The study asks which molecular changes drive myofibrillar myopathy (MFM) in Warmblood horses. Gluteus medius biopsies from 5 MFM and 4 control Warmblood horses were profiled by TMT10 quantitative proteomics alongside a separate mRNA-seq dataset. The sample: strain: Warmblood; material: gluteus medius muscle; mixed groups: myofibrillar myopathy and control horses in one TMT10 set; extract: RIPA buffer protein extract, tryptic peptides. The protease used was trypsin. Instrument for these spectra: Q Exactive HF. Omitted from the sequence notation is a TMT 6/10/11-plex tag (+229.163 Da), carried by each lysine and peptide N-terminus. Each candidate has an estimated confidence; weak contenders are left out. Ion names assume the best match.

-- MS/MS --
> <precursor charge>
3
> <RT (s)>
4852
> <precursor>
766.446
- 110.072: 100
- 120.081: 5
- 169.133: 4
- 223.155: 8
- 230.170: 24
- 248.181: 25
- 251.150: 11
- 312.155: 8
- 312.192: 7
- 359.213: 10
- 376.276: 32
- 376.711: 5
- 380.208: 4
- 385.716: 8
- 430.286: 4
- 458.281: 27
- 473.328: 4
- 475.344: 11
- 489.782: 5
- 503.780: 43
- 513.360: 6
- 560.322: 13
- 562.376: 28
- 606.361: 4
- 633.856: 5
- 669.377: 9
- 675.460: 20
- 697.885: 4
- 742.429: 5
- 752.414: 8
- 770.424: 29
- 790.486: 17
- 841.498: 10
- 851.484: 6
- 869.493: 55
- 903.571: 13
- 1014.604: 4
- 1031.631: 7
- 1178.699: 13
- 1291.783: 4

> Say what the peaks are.
m/z 376.28: y1
m/z 475.34: y2
m/z 562.38: y3
m/z 675.46: y4
m/z 790.49: y5
m/z 903.57: y6
m/z 1031.63: y7
m/z 1178.70: y8
m/z 1291.78: y9
m/z 359.21: b1
m/z 458.28: b2
m/z 669.38: b4
m/z 770.42: b5
m/z 869.49: b6
m/z 503.78: b7 2+
m/z 560.32: b8 2+
m/z 633.86: b9 2+
m/z 697.89: b10 2+
m/z 1014.60: y7-NH3
m/z 752.41: b5-H2O
m/z 851.48: b6-H2O
m/z 430.29: a2
m/z 742.43: a5
m/z 841.50: a6
m/z 223.16: internal HL-CO
m/z 251.15: internal HL
m/z 110.07: immonium H
m/z 120.08: immonium F
m/z 230.17: tag ion

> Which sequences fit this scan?
- EVPNTVHLFQLDISVK [near certain]